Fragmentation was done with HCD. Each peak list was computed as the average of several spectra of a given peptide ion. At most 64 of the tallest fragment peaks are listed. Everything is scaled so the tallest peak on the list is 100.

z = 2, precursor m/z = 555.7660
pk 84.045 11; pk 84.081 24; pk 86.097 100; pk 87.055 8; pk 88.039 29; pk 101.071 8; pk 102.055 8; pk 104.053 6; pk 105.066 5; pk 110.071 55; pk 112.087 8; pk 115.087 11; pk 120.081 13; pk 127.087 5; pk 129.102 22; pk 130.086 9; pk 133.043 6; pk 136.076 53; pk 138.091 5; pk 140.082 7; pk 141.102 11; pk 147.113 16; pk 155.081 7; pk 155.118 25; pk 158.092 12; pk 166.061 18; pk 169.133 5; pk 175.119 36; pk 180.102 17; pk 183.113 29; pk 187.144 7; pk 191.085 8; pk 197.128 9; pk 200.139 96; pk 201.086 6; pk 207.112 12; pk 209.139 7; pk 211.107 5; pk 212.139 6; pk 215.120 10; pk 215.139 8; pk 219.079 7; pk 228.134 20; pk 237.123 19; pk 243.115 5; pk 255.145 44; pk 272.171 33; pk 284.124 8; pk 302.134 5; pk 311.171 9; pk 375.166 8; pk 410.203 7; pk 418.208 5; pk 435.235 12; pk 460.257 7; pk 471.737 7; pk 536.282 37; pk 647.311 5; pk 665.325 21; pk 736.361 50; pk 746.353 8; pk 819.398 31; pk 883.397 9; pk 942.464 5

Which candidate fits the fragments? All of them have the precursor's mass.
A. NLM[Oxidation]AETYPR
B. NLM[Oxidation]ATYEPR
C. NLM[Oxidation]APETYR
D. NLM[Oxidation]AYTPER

A. b and y ion matches: 9 for A, 7 for B, 6 for C and 6 for D.

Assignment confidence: confident, 99%
Fragment ions: imm(E-H2O) 84.045, imm(L/I) 86.097, a1 87.055, imm(E) 102.055, imm(M) 104.053, imm(R-NH3) 112.087, imm(Y) 136.076, y1-NH3 158.092, y1 175.119, M[Oxidation]A-CO internal 191.085, a2 200.139, AE internal 201.086, b2-NH3 211.107, M[Oxidation]A internal 219.079, b2 228.134, y2-NH3 255.145, y2 272.171, AET-H2O internal 284.124, AET internal 302.134, b3-CH4SO 311.171, b3 375.166, y3-NH3 418.208, y3 435.235, y4 536.282, y5-H2O 647.311, y5 665.325, y6 736.361, y7-CH4SO 819.398, y7 883.397